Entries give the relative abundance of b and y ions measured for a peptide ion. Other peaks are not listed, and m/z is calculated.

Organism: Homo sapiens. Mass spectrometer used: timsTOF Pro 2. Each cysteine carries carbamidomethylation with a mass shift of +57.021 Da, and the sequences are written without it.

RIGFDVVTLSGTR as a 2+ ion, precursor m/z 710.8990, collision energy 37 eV
BEGIN PEAKS
589.309 (100.0) <b5>
787.446 (62.7) <b7>
832.489 (52.2) <y8>
888.494 (16.4) <b8>
1151.605 (73.1) <y11>
1246.679 (70.2) <b12>
1264.690 (91.1) <y12>
END PEAKS

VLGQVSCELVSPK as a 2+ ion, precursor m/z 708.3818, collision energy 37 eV
BEGIN PEAKS
270.181 (100.0) <b3>
331.198 (80.5) <y3>
398.240 (33.6) <b4>
497.308 (22.1) <b5>
543.350 (36.3) <y5>
672.393 (38.9) <y6>
832.423 (46.9) <y7>
873.413 (42.5) <b8>
919.455 (27.4) <y8>
1018.524 (52.2) <y9>
1146.582 (15.9) <y10>
1203.604 (34.5) <y11>
END PEAKS

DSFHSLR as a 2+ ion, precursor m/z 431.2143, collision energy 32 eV
BEGIN PEAKS
288.203 (43.0) <y2>
375.235 (100.0) <y3>
512.294 (58.7) <y4>
659.362 (40.4) <y5>
746.394 (28.1) <y6>
END PEAKS

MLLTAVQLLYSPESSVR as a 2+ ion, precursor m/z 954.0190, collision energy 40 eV
BEGIN PEAKS
358.216 (55.9) <b3>
459.264 (57.0) <b4>
530.301 (82.8) <b5>
629.369 (82.8) <b6>
674.347 (23.7) <y6>
757.428 (60.2) <b7>
761.379 (94.6) <y7>
870.512 (50.5) <b8>
924.442 (85.0) <y8>
983.596 (97.9) <b9>
1037.526 (48.4) <y9>
1146.659 (100.0) <b10>
1150.610 (15.1) <y10>
1233.691 (20.4) <b11>
1278.669 (37.6) <y11>
1448.774 (23.7) <y13>
END PEAKS

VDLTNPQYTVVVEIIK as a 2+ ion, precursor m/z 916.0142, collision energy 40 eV
BEGIN PEAKS
215.103 (24.7) <b2>
328.187 (100.0) <b3>
373.281 (34.7) <y3>
429.234 (17.1) <b4>
502.324 (24.7) <y4>
543.277 (44.6) <b5>
601.392 (47.8) <y5>
640.330 (4.0) <b6>
700.460 (37.1) <y6>
768.389 (14.7) <b7>
799.529 (49.0) <y7>
900.576 (64.6) <y8>
931.452 (9.2) <b8>
1032.500 (3.6) <b9>
1063.640 (25.1) <y9>
1131.568 (8.0) <b10>
1191.698 (29.5) <y10>
1230.636 (25.9) <b11>
1288.751 (36.6) <y11>
1329.705 (24.3) <b12>
1402.794 (20.7) <y12>
1503.842 (8.4) <y13>
END PEAKS

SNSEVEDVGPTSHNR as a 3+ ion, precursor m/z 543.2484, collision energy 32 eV
BEGIN PEAKS
289.162 (33.6) <y2>
356.180 (81.3) <y6++>
426.221 (48.5) <y3>
491.739 (87.3) <y9++>
513.253 (56.0) <y4>
605.794 (6.7) <y11++>
614.300 (19.4) <y5>
711.353 (32.8) <y6>
761.295 (24.6) <b7>
768.375 (100.0) <y7>
867.443 (51.5) <y8>
982.470 (56.0) <y9>
1111.513 (29.9) <y10>
END PEAKS

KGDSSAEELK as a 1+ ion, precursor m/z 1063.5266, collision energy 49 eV
BEGIN PEAKS
518.282 (79.2) <y4>
675.294 (41.6) <b7>
763.383 (59.7) <y7>
804.337 (40.3) <b8>
878.410 (100.0) <y8>
917.421 (89.6) <b9>
935.432 (81.8) <y9>
END PEAKS

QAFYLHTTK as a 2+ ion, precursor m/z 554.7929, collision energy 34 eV
BEGIN PEAKS
248.160 (86.0) <y2>
349.208 (27.3) <y3>
486.267 (49.7) <y4>
599.351 (100.0) <y5>
762.414 (29.4) <y6>
909.483 (30.8) <y7>
END PEAKS

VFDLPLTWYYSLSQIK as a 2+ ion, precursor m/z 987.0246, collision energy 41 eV
BEGIN PEAKS
247.144 (27.1) <b2>
362.171 (100.0) <b3>
475.255 (25.3) <b4>
572.308 (42.6) <b5>
588.372 (25.3) <y5>
675.404 (53.1) <y6>
786.440 (12.3) <b7>
838.467 (11.7) <y7>
1001.530 (15.4) <y8>
1135.582 (14.8) <b9>
1187.609 (35.8) <y9>
1288.657 (51.2) <y10>
1498.762 (6.8) <b12>
1498.794 (28.4) <y12>
END PEAKS

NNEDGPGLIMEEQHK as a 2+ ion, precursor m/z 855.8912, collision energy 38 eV
BEGIN PEAKS
229.093 (41.9) <b2>
358.136 (41.0) <b3>
473.163 (100.0) <b4>
530.184 (47.9) <b5>
627.237 (41.0) <b6>
670.315 (27.3) <y5>
684.258 (62.4) <b7>
797.342 (71.8) <b8>
801.356 (60.7) <y6>
910.427 (48.7) <b9>
914.440 (40.2) <y7>
1027.524 (45.3) <y8>
1170.510 (27.3) <b11>
1181.598 (75.2) <y10>
1238.620 (73.5) <y11>
END PEAKS

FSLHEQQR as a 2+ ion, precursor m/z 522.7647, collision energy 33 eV
BEGIN PEAKS
303.178 (51.9) <y2>
431.236 (54.7) <y3>
560.279 (63.2) <y4>
614.293 (100.0) <b5>
697.338 (59.4) <y5>
810.422 (45.3) <y6>
897.454 (43.4) <y7>
END PEAKS

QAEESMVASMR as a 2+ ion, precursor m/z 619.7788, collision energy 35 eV
BEGIN PEAKS
306.159 (33.6) <y2>
393.191 (51.0) <y3>
458.188 (23.1) <b4>
464.229 (91.6) <y4>
563.297 (53.1) <y5>
694.337 (54.5) <y6>
781.370 (100.0) <y7>
910.412 (54.5) <y8>
1039.455 (51.8) <y9>
1110.492 (32.9) <y10>
END PEAKS

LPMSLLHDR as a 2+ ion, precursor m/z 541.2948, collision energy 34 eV
BEGIN PEAKS
290.146 (97.6) <y2>
342.185 (60.3) <b3>
427.205 (41.0) <y3>
429.217 (25.9) <b4>
540.289 (62.1) <y4>
542.301 (54.2) <b5>
653.373 (27.1) <y5>
655.385 (38.5) <b6>
740.405 (100.0) <y6>
871.445 (48.8) <y7>
968.498 (57.8) <y8>
END PEAKS